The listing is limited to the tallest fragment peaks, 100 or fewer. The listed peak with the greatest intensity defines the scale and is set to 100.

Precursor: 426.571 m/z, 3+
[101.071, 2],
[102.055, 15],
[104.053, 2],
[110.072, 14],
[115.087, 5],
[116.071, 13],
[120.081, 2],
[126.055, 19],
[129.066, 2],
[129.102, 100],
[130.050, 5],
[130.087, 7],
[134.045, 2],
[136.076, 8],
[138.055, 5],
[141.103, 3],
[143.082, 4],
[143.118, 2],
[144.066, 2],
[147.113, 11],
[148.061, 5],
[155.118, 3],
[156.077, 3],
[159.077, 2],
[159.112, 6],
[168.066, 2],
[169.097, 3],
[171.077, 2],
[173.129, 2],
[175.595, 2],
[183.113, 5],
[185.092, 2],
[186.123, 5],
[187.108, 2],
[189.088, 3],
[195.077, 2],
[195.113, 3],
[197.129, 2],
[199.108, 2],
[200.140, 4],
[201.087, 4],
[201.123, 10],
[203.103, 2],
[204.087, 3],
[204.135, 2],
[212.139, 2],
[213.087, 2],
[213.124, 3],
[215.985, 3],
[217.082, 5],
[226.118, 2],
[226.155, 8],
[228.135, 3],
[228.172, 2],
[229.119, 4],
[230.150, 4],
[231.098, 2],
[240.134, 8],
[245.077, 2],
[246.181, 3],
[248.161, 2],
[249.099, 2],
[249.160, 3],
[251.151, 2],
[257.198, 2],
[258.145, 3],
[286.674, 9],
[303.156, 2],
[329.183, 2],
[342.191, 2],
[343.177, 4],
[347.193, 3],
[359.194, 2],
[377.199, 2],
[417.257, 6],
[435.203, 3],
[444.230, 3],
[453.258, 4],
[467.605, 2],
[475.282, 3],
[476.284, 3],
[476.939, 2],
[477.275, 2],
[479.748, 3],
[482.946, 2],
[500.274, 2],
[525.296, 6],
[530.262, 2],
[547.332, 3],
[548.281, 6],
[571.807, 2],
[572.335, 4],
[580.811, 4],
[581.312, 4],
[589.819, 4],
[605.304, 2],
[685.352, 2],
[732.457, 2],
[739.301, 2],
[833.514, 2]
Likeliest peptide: VETDTGKTVTVK [fairly high]
Elemental formula: C54H96N14O21; Explained intensity: 38%; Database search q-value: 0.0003
Fragment annotation: 129.10 y1-H2O, 102.06 immonium E, 147.11 y1, 201.12 a2, 130.09 y1-NH3, 525.30 y10 2+, 417.26 y8 2+, 581.31 y11-H2O 2+ iso1, 589.82 y11 2+, 229.12 b2, 580.81 y11-H2O 2+, 246.18 y2, 228.17 y2-H2O, 833.51 y8, 732.46 y7

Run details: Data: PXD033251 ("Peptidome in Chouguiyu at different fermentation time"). Sample source (organism): Siniperca chuatsi. Sample details: material: fermented fish (Chouguiyu); treatment: spontaneous fermentation; time: 8 days fermentation; extract: peptide extract (0.01 M HCl, ethanol deproteinised). Enzyme field: none; sample not digested. The peptide ions were fragmented by HCD; the mass spectrometer was Q Exactive HF.